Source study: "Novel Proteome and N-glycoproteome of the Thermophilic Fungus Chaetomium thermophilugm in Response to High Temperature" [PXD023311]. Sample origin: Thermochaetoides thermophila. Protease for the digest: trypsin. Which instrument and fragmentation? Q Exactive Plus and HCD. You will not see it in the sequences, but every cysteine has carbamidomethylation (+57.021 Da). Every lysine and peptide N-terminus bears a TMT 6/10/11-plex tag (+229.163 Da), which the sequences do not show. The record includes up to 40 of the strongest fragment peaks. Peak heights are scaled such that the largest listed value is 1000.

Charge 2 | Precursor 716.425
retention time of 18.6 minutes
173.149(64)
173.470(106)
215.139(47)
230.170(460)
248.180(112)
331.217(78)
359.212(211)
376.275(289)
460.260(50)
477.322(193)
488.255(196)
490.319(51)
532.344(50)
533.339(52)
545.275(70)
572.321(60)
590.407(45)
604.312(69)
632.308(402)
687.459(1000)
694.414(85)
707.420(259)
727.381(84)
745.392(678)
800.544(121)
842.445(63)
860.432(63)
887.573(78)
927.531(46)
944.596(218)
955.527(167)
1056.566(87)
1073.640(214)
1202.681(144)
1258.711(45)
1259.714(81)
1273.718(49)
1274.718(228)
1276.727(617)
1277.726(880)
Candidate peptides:
  EEGSLPLTK - very high, 99%
Molecular formula: C58[13C]8H112N12[15N]2O20 | Monoisotopic mass: 1430.8386 Da | Intensity explained: 66% | Backbone bonds with an ion: 8 of 8 | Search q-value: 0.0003 | From protein: Phosphotransferase (CTHT_0041180, G0SA67)
Interpreted peaks:
m/z 215.139: LT internal
m/z 230.170: cleaved tag
m/z 331.217: a1
m/z 359.212: b1
m/z 376.275: y1
m/z 460.260: a2
m/z 477.322: y2
m/z 488.255: b2
m/z 545.275: b3
m/z 590.407: y3
m/z 604.312: a4
m/z 632.308: b4
m/z 687.459: y4
m/z 707.420: parent-18^2+
m/z 727.381: b5-18
m/z 745.392: b5
m/z 800.544: y5
m/z 842.445: b6
m/z 887.573: y6
m/z 927.531: a7
m/z 944.596: y7
m/z 955.527: b7
m/z 1056.566: b8
m/z 1073.640: y8